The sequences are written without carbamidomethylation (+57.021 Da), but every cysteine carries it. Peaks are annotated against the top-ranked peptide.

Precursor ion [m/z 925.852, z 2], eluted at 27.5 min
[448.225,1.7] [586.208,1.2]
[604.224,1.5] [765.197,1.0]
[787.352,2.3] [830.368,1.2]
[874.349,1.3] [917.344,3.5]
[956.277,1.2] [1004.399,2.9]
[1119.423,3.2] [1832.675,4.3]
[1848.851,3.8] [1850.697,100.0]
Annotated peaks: 448.225 y3+, 586.208 b5-H2O+, 604.224 b5+, 787.352 y6+, 917.344 precursor-NH3++, 1004.399 y8+, 1119.423 y9+, 1850.697 precursor+
Candidate: (pyro)-QDETFQDGCDSHLCR
Confidence in the match: highly likely
PTMs: cyclisation to pyroglutamate on the N-terminus | Molecular formula: C73H107N23O30S2 | Share of listed intensity explained: 90% | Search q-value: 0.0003 | From protein: von Willebrand factor (Vwf, Q8CIZ8) | Taxon: Mus musculus | Residues whose order the peaks leave open: Q1-F5, G8-C9, D10-H12, L13-R15

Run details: Taxon: Mus musculus. The study asks how altered mechanical forces after unilateral pneumonectomy spatially control blood vessel formation during mouse lung regrowth. Extracellular matrix was isolated from proximal and peripheral lung regions of sham-operated and pneumonectomy-treated mice (three each) and profiled by proteomics. Decellularized lung ECM solubilized in SDS/Tris/DTT, sonicated, cleaned by stacking gel, 200 µg protein reduced, alkylated, trypsin-digested, C18-desalted; LC-MS/MS on Q Exactive HF. Recorded for this sample: strain: C57BL/6; material: lung; extract: extracellular matrix. Digested with trypsin. Spectra from Q Exactive HF.